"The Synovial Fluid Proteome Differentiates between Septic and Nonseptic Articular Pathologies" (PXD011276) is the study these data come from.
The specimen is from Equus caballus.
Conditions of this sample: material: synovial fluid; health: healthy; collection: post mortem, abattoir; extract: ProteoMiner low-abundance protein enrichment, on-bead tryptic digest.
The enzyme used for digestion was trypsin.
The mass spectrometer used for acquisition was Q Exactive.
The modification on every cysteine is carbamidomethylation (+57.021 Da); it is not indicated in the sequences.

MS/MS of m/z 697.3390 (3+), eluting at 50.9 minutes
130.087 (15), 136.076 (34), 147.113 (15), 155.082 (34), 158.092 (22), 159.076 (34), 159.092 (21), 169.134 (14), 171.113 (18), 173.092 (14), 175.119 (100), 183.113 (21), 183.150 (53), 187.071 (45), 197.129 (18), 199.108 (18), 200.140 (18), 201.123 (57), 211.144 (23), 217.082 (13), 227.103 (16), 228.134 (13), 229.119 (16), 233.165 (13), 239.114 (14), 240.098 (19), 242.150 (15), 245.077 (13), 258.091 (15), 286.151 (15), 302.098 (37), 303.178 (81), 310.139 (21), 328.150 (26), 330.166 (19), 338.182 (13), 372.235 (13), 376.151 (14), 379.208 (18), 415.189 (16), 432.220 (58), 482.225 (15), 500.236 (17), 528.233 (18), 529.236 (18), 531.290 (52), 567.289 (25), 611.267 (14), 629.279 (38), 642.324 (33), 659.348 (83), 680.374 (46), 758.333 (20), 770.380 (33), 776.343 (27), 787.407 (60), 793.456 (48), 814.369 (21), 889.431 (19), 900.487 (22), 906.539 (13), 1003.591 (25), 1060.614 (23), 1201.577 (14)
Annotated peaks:
mz,ion
155.08,internal-TA-H2O
158.09,y1-NH3
159.08,internal-GE-CO
171.11,a2
173.09,internal-TA
175.12,y1
187.07,internal-GE
199.11,b2
200.14,internal-QV-CO
201.12,internal-DL-CO
217.08,internal-ED-CO
227.10,internal-PE
228.13,internal-QV
229.12,internal-DL
242.15,internal-LQ
245.08,internal-ED
286.15,y2-NH3
302.10,internal-GED
303.18,y2
310.14,b3-H2O
328.15,b3
415.19,y3-NH3
432.22,y3
482.23,b5-H2O
500.24,b5
528.23,internal-PETAE
531.29,y4
611.27,b6-H2O
629.28,b6
642.32,y5-NH3
659.35,y5
758.33,b7-H2O
770.38,y6-NH3
776.34,b7
787.41,y6
889.43,b8
900.49,y7
1201.58,y10
Best match: TPETAEFLGEDLQQVEQR - 0.99
PTMs: none
Chemical formula: C89H140N24O34
Calculated mass: 2088.9964 Da
Backbone bonds with an ion: 13 of 17
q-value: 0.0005